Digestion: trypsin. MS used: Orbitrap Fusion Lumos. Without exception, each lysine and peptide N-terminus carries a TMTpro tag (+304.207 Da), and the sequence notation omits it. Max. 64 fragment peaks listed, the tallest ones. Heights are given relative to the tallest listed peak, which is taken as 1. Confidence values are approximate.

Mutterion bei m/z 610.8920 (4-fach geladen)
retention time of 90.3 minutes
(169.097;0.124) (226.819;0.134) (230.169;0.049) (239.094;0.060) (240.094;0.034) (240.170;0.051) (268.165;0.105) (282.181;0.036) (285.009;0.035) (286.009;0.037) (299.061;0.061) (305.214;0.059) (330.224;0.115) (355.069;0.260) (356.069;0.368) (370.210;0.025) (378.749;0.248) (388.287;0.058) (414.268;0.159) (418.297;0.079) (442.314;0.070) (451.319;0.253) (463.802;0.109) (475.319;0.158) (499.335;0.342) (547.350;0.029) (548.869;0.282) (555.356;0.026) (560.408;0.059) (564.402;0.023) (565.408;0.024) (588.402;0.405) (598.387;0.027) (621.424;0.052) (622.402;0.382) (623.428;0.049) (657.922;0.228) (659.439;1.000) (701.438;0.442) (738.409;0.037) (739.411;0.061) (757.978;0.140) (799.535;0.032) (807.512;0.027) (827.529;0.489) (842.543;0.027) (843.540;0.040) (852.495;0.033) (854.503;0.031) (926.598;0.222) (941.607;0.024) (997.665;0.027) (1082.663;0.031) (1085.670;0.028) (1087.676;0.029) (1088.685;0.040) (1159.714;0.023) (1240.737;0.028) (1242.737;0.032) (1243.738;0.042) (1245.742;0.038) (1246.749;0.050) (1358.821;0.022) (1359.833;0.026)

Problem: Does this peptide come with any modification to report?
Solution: No modification to report.

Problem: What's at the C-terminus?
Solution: That is lysine (K).

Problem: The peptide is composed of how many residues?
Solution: Residue count: 15.

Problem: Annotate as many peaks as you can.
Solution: internal AP at 169.097; internal PAV at 268.165; internal IAP at 282.181; whole tag at 305.214; b1+ at 418.297; y2++ at 442.314; y1+ at 451.319; b2+ at 475.319; y3++ at 499.335; internal NK at 547.350; y4++ at 548.869; a3+ at 560.408; b3+ at 588.402; y5++ at 622.402; y6++ at 657.922; b4+ at 659.439; y7++ at 701.438; y8++ at 757.978; a6+ at 799.535; y9++ at 807.512; b6+ at 827.529; b7+ at 926.598; y3+ at 997.665

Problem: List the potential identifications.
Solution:
#1 LGIAPAVISAFVNKK | 99%

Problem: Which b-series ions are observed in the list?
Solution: b1, b2, b3, b4, b6 and b7.

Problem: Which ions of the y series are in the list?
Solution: y1, y2, y3, y4, y5, y6, y7, y8 and y9.

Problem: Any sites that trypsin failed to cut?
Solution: Yes; the enzyme missed 1, after K14.

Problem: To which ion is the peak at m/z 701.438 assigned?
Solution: m/z 701.438 is due to y7++, that is, the last 7 residues (SAFVNKK), charge 2+.